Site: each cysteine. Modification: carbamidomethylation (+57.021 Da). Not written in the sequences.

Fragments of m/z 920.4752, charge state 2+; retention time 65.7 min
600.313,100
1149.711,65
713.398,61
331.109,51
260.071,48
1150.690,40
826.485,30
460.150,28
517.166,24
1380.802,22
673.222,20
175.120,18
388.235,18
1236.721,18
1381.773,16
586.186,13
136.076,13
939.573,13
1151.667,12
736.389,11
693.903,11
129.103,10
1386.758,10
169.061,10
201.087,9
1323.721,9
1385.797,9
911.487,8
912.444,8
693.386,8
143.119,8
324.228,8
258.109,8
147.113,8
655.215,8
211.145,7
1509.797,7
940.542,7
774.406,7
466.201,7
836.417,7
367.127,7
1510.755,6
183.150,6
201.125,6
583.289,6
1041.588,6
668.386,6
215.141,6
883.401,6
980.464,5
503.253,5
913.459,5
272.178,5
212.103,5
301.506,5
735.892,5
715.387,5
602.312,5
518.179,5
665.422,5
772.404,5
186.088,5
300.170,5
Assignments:
| m/z | ion |
|---|---|
| 175.120 | y1 +R |
| 388.235 | y3 +NV |
| 503.253 | y4 +D |
| 600.313 | y5 +P |
| 713.398 | y6 +L |
| 826.485 | y7 +L |
| 939.573 | y8 +L |
| 1149.711 | y10 +PL |
| 1236.721 | y11 +S |
| 1380.802 | y13 +GS |
| 260.071 | b2 +[Formyl]-CA |
| 331.109 | b3 +A |
| 460.150 | b4 +E |
| 517.166 | b5 +G |
| 583.289 | y5-NH3 |
| 586.186 | b6-H2O |
| 673.222 | b7-H2O |
| 183.150 | internal-PL-CO |
| 201.087 | internal-AE |
| 211.145 | internal-PL |
| 258.109 | internal-AEG |
| 324.228 | internal-PLL |
Peptide matches: {"[Formyl]-CAAEGSSPLLLLPDNVR": 0.90}
Modifications: formylation on the N-terminus; Formula: C78H130N22O27S; Error: +8.8 ppm; Intensity explained: 63%; Cleavages seen: 13 of 16; Observed mass: 1838.936 Da; Residues the ladder does not order: C1-A2, P8-L9, N15-V16

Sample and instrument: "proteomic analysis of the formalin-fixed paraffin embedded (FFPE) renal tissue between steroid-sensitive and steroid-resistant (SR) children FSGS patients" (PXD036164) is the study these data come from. Taxon: Homo sapiens. The sample: material: kidney biopsy, formalin-fixed paraffin-embedded; clinical group: focal segmental glomerulosclerosis (children). Protease: trypsin. Instrument: Q Exactive HF (fragmentation by HCD).